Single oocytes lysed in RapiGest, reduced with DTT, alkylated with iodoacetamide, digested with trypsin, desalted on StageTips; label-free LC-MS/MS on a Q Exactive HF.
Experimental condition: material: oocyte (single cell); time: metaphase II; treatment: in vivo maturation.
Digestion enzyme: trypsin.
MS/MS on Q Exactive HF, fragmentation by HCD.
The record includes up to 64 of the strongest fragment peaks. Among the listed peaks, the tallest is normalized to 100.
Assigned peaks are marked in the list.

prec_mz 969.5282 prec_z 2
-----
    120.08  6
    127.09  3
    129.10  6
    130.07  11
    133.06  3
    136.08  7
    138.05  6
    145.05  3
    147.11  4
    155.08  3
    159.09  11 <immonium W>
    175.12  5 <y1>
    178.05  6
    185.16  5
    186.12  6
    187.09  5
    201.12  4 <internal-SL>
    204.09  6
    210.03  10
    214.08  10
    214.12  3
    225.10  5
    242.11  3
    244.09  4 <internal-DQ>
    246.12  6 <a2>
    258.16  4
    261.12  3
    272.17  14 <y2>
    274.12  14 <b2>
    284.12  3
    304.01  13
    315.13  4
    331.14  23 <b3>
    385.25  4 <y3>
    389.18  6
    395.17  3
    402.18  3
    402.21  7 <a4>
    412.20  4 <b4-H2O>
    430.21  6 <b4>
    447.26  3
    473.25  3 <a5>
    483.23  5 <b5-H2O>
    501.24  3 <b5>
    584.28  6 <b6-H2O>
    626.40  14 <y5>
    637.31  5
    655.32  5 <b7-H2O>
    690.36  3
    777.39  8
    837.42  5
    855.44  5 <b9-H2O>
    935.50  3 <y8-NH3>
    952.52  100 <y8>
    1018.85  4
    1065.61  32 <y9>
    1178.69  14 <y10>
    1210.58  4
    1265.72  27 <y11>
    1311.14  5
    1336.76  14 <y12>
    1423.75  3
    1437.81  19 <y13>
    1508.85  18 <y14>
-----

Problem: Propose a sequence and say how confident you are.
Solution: SWGVATASLIPNDQLLPR, 0.99

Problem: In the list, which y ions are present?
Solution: y1, y2, y3, y5, y8, y9, y10, y11, y12, y13 and y14.

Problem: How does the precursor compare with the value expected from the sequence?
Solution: Since the calculated m/z is 969.5258, the error works out to +2.5 ppm.